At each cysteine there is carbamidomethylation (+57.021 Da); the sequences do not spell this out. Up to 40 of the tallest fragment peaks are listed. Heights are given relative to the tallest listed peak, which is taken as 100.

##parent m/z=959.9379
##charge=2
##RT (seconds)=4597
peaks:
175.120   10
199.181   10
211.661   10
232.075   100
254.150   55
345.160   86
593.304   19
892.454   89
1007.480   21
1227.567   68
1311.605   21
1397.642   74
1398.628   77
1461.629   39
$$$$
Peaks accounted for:
m/z 175.12: y1
m/z 232.08: b2
m/z 345.16: b3
m/z 593.30: y5
m/z 892.45: y8
m/z 1007.48: y9
m/z 1227.57: y11
m/z 1397.64: y13-CH4SO
m/z 1461.63: y13
Possible sequences: {"ACLISM(+15.99)GYDLGEAEFAR": "near certain, 99%"}
Modifications: oxidation on M6
Error: +0.6 ppm
Matched intensity: 75%
Backbone bonds with an ion: 8 of 16
Order not shown by the fragments: A1-C2, S5-M6, G7-Y8, L10-E12, A13-A16

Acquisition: Origin (species): Mus musculus. Conditions of this sample: material: soleus muscle fiber sarcoplasm, laser-microdissected; extract: tryptic digest. Proteins were cut into peptides with trypsin. Spectra from Q Exactive.